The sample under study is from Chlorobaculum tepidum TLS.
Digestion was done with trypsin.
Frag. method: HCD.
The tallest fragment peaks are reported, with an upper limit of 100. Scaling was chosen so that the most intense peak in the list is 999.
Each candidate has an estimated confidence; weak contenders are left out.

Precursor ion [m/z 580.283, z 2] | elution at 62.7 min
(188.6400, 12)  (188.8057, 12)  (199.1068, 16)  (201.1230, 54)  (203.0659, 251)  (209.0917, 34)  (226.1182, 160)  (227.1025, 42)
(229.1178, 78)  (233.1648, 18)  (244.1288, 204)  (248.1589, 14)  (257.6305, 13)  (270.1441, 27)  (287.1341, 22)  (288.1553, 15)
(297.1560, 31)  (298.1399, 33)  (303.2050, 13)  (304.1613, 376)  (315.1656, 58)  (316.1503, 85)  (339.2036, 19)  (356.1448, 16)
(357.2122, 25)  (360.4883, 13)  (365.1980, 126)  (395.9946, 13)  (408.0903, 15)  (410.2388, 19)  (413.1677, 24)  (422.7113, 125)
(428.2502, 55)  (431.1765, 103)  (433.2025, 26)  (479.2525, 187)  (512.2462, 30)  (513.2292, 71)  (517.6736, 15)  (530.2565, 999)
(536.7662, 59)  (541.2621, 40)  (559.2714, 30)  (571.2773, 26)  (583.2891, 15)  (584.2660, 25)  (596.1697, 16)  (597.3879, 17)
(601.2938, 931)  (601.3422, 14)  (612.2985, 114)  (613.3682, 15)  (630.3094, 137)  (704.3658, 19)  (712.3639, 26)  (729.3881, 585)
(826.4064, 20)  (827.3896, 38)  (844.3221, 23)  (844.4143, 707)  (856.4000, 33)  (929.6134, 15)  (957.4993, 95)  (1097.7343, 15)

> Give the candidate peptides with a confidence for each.
  SDIDKAPEER: 99%

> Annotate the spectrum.
| m/z | ion |
|---|---|
| 199.1068 | PE-CO internal |
| 201.1230 | DI-CO internal |
| 203.0659 | b2 |
| 209.0917 | PE-H2O internal |
| 227.1025 | PE internal |
| 229.1178 | DI internal |
| 244.1288 | DK internal |
| 287.1341 | y2-NH3 |
| 288.1553 | a3 |
| 298.1399 | b3-H2O |
| 304.1613 | y2 |
| 315.1656 | DKA internal |
| 316.1503 | b3 |
| 356.1448 | PEE internal |
| 357.2122 | IDK internal |
| 365.1980 | y6 2+ |
| 413.1677 | b4-H2O |
| 422.7113 | y7 2+ |
| 428.2502 | IDKA internal |
| 431.1765 | b4 |
| 433.2025 | y3 |
| 479.2525 | y8 2+ |
| 512.2462 | y4-H2O |
| 513.2292 | y4-NH3 |
| 530.2565 | y4 |
| 536.7662 | y9 2+ |
| 541.2621 | b5-H2O |
| 559.2714 | b5 |
| 571.2773 | prec-H2O 2+ |
| 584.2660 | y5-NH3 |
| 601.2938 | y5 |
| 612.2985 | b6-H2O |
| 630.3094 | b6 |
| 712.3639 | y6-NH3 |
| 729.3881 | y6 |
| 826.4064 | y7-H2O |
| 827.3896 | y7-NH3 |
| 844.4143 | y7 |
| 856.4000 | b8 |
| 957.4993 | y8 |

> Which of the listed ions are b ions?
b2, b3, b4, b5, b6 and b8.

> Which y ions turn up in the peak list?
y2, y3, y4, y5, y6, y7, y8 and y9.

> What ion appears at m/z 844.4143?
The ion at m/z 844.4143 is y7, corresponding to the last 7 residues (DKAPEER), charge 1+.

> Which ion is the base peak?
Ion y4 is the peak at m/z 530.2565: the last 4 residues (PEER), charge 1+.